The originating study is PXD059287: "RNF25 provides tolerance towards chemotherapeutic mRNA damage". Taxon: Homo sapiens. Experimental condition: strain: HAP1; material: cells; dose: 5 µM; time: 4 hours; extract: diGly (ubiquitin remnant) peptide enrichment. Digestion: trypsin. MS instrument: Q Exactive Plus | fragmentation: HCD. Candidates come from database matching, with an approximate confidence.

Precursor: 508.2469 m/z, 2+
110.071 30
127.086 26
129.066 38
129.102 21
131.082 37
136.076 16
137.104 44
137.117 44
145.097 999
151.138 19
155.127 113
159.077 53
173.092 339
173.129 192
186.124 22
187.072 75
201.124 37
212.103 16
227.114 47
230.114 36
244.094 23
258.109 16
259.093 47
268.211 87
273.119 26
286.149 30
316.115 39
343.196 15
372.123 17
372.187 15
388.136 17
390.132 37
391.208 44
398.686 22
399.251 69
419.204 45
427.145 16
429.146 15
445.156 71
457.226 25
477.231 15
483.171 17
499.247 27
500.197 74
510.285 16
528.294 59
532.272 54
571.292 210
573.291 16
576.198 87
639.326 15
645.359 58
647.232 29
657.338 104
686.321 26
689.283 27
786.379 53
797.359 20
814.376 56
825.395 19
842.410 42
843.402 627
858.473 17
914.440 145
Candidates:
- TAGEEEMIK[Label:13C(6)15N(2)] (confident, 99%)
Chemical formula: C35[13C]6H70N8[15N]2O17S
Theoretical neutral mass: 1014.4783 Da
Mass error: +0.9 ppm
From protein: Protein FRG1 (FRG1, Q14331)
Species: Homo sapiens
Precursor neutral mass: 1014.479 Da
Matched peaks:
110.071 30 ?
127.086 26 ?
129.066 38 internal-AG
129.102 21 ?
131.082 37 ?
136.076 16 ?
137.104 44 ?
137.117 44 y1-H2O
145.097 999 a2
151.138 19 ?
155.127 113 y1
159.077 53 internal-GE-CO
173.092 339 b2
173.129 192 ?
186.124 22 ?
187.072 75 internal-GE
201.124 37 ?
212.103 16 b3-H2O
227.114 47 ?
230.114 36 b3
244.094 23 ?
258.109 16 internal-AGE
259.093 47 internal-EE
268.211 87 y2
273.119 26 ?
286.149 30 ?
316.115 39 internal-GEE
343.196 15 ?
372.123 17 internal-EEM-H2O
372.187 15 ?
388.136 17 internal-EEE
390.132 37 internal-EEM
391.208 44 ?
398.686 22 ?
399.251 69 y3
419.204 45 ?
427.145 16 ?
429.146 15 ?
445.156 71 internal-GEEE
457.226 25 ?
477.231 15 ?
483.171 17 ?
499.247 27 prec-H2O++
500.197 74 ?
510.285 16 y4-H2O
528.294 59 y4
532.272 54 ?
571.292 210 ?
573.291 16 ?
576.198 87 ?
639.326 15 y5-H2O
645.359 58 ?
647.232 29 ?
657.338 104 y5
686.321 26 ?
689.283 27 ?
786.379 53 y6
797.359 20 ?
814.376 56 ?
825.395 19 y7-H2O
842.410 42 ?
843.402 627 y7
858.473 17 ?
914.440 145 y8